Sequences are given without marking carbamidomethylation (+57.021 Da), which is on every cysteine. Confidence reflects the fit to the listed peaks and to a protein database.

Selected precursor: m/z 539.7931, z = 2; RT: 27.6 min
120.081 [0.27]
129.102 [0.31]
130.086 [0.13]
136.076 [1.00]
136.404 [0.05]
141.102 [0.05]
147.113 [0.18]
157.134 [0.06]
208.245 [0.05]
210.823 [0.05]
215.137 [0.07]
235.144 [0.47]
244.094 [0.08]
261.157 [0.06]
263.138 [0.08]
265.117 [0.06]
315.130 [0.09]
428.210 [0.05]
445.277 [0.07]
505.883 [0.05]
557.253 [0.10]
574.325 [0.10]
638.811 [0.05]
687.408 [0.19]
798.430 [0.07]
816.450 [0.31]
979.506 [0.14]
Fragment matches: {"y1": 147.113, "y4": 445.277, "y5": 574.325, "y6": 687.408, "y7": 816.450, "y8": 979.506, "b2": 263.138, "y1-H2O": 129.102, "y1-NH3": 130.086, "y7-H2O": 798.430, "a2": 235.144, "EN internal": 244.094, "ENA internal": 315.130, "imm Y": 136.076}
Ranked matches: {"VYEIENAIK": "very high"}
Elemental formula: C49H79N11O16; Mass error: +0.9 ppm; Backbone bonds with an ion: 6 of 8; Stretches of unproven order: N6-I8

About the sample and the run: Recorded for this sample: organism: Plasmodium falciparum. Proteins were subjected to digestion with trypsin. Note that fragmentation was by HCD.